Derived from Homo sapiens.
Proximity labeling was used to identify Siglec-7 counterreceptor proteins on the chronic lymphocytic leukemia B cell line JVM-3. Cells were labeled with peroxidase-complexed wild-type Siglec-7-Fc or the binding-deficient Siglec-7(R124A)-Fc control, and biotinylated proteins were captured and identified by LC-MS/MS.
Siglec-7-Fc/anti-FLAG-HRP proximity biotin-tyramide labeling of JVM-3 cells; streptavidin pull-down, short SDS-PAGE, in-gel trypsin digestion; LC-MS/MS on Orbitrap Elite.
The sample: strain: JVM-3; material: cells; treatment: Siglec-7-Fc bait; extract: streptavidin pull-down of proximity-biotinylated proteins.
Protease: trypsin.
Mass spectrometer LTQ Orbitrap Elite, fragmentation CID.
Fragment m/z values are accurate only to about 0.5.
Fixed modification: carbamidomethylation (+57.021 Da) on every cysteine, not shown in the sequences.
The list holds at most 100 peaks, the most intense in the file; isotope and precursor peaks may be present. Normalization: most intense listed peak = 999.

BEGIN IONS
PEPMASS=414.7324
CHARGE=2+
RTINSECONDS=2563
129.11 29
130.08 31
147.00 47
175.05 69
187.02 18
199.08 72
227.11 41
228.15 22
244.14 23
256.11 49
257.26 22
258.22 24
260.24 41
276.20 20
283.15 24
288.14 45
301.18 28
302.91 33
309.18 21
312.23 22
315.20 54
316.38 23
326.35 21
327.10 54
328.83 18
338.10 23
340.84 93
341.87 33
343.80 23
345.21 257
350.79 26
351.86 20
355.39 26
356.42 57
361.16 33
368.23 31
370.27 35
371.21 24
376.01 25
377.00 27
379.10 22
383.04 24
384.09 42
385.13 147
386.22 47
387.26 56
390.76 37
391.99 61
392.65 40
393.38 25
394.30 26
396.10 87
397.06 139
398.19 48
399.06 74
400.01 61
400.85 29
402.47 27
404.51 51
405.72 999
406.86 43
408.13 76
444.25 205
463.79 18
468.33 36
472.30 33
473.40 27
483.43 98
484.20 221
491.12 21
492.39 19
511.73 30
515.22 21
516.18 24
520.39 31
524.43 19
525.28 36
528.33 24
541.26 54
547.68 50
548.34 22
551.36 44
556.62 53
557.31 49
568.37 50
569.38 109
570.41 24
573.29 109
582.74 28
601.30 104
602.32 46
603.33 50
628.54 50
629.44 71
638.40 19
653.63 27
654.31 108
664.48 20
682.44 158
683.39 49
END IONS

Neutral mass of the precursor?
First m/z − 1.00728, then × 2: 827.450 Da.

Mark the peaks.
175.05 y1+, 256.11 b2+, 288.14 y2+, 345.21 y3+, 385.13 b3+, 386.22 b3+ M+1, 405.72 p-H2O++, 444.25 y4+, 484.20 b4+, 541.26 b5+, 573.29 y5+, 654.31 b6+

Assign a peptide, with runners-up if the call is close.
[Formyl]-NLEVGIR
P(correct): 90%

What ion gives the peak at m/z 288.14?
Ion y2+ is the peak at m/z 288.14: the last 2 residues (IR), charge 1+.

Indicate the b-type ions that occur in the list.
b2, b3, b4, b5 and b6.